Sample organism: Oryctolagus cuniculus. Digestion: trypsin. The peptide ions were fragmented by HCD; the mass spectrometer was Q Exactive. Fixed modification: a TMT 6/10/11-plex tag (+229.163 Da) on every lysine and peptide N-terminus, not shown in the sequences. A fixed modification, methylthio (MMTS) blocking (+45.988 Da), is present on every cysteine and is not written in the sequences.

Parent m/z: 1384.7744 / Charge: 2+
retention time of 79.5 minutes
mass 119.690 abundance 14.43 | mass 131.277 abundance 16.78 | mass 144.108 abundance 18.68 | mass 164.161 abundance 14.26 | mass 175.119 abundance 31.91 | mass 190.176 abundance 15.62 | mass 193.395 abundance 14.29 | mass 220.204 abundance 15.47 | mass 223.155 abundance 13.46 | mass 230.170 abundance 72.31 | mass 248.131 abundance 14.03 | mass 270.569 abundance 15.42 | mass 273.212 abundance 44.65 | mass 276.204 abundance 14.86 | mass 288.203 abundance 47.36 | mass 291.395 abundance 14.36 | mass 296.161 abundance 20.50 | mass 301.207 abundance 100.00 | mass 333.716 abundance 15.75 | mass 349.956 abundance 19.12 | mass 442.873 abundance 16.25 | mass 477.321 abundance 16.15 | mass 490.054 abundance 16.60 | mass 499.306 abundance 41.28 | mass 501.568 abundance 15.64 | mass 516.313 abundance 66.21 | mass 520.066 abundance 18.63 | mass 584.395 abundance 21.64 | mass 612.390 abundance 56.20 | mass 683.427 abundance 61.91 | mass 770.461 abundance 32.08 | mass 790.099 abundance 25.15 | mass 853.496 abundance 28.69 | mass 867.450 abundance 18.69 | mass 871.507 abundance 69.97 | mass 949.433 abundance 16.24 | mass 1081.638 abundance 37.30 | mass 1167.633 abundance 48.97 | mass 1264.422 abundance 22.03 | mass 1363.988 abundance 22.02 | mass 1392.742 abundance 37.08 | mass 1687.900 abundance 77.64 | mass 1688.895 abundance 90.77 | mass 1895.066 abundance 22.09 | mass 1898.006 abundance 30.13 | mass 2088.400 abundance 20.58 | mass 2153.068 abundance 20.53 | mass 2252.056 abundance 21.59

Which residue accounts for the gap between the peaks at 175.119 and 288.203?
The distance between the peaks is 113.084, which fits the residue mass of leucine or isoleucine (L/I), 113.084.

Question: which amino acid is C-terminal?
Arginine, R.

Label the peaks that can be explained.
y1 = 175.119; intact tag = 230.170; a1 = 273.212; y2 = 288.203; internal-PPT = 296.161; b1 = 301.207; b3 = 499.306; y4 = 516.313; a4 = 584.395; b4 = 612.390; b5 = 683.427; b6 = 770.461; b7-H2O = 853.496; b7 = 871.507; b9 = 1081.638; y11 = 1167.633; y13 = 1392.742; y16 = 1687.900; y16+i = 1688.895

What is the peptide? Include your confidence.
{"APTLASTPIPPTPQPPIAASDVELR": 0.99}

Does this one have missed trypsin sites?
None present.

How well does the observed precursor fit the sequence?
The expected m/z is 1384.7734, making the error +0.7 ppm.